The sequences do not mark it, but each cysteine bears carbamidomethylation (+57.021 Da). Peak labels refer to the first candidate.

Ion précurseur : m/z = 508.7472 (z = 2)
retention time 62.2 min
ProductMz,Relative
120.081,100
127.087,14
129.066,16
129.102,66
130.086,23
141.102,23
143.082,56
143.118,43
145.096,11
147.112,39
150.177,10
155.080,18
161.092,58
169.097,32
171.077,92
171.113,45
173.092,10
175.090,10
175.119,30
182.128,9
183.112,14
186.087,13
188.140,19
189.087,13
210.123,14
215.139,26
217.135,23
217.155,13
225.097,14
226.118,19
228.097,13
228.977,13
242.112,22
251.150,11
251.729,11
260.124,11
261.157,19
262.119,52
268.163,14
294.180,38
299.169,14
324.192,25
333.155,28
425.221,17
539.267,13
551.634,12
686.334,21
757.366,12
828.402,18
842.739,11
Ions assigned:
m/z 147.112: y1
m/z 294.180: y2
m/z 425.221: y3
m/z 539.267: y4
m/z 686.334: y5
m/z 757.366: y6
m/z 828.402: y7
m/z 189.087: b2
m/z 260.124: b3
m/z 129.102: y1-H2O
m/z 130.086: y1-NH3
m/z 171.077: b2-H2O
m/z 242.112: b3-H2O
m/z 161.092: a2
m/z 333.155: int. AFN
m/z 120.081: imm F
Rank 1: STAAFNMFK
Certainty: confident, 99%
Next best: -
Mods: none
Elemental formula: C46H69N11O13S
Monoisotopic mass: 1015.4797 Da
Explained intensity: 46%
From protein: DUF2498 family protein (PMI1335, B4EW26)
Protein's organism: Proteus mirabilis
Neutral mass: 1015.480 Da

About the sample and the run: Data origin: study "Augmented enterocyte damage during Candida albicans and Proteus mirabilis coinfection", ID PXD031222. The study covers Candida albicans and Proteus mirabilis HI4320. Conditions of this sample: strain: HI4320; medium: KBM cell culture medium; treatment: none (unconditioned medium); time: 5 h. The protein sample was treated with trypsin for digestion. Source instrument: Q Exactive HF.